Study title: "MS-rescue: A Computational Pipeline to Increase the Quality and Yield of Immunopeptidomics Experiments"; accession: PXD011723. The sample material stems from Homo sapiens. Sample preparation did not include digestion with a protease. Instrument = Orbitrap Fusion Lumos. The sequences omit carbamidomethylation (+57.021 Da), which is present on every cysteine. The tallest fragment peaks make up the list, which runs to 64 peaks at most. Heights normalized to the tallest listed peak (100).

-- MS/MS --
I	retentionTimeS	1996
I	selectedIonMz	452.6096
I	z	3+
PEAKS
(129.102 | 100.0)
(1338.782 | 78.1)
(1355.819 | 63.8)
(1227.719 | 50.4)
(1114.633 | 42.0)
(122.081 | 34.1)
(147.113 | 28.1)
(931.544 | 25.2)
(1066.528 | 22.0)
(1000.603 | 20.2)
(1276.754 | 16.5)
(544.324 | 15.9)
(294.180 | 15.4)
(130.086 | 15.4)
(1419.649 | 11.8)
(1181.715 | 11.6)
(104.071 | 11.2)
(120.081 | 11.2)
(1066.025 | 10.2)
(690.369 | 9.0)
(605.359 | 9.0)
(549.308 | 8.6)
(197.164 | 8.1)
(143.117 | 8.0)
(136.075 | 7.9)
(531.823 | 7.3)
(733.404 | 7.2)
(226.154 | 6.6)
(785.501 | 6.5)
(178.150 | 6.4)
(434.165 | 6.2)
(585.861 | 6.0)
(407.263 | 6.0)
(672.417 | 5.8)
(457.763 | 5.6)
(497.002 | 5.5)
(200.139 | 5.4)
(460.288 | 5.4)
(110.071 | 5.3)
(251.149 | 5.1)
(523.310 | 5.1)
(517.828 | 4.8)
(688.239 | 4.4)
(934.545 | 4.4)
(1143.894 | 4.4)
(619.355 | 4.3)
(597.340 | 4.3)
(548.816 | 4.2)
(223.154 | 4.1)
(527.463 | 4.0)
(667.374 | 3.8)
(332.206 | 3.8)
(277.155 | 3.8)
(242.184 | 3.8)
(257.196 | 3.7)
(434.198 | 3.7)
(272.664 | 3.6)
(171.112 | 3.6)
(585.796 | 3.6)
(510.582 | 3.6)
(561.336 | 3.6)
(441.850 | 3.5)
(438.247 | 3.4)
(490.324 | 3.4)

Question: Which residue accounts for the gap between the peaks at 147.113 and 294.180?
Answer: The two peaks differ by 147.067; this matches phenylalanine (F), residue mass 147.068.

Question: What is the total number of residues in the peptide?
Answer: The peptide has 11 residues.

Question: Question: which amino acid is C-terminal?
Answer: K, lysine.

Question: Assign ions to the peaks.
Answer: y1 = 147.113, y2 = 294.180, y3 = 407.263, y4 = 544.324, y4^2+ = 272.664, y5 = 672.417, y6 = 785.501, y9 = 1114.633, y10 = 1227.719, b2 = 242.184, b9^2+ = 531.823, b10^2+ = 605.359, y1-H2O = 129.102, y1-NH3 = 130.086, y2-NH3 = 277.155, y9-H2O^2+ = 548.816, y9-NH3^2+ = 549.308, b6-NH3 = 667.374, b8-H2O = 931.544, b9-NH3^2+ = 523.310, parent = 1355.819, immonium H = 110.071, immonium F = 120.081

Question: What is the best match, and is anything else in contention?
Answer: KINSQLKHIFK
Confidence: 0.99
Lower-ranked matches: none

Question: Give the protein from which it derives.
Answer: Kinesin-like protein KIF11 (KIF11, P52732), residues 649 to 659.

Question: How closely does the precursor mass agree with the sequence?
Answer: The error is -1.1 ppm relative to the theoretical m/z of 452.6101.

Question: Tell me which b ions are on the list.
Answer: b2, b9 and b10.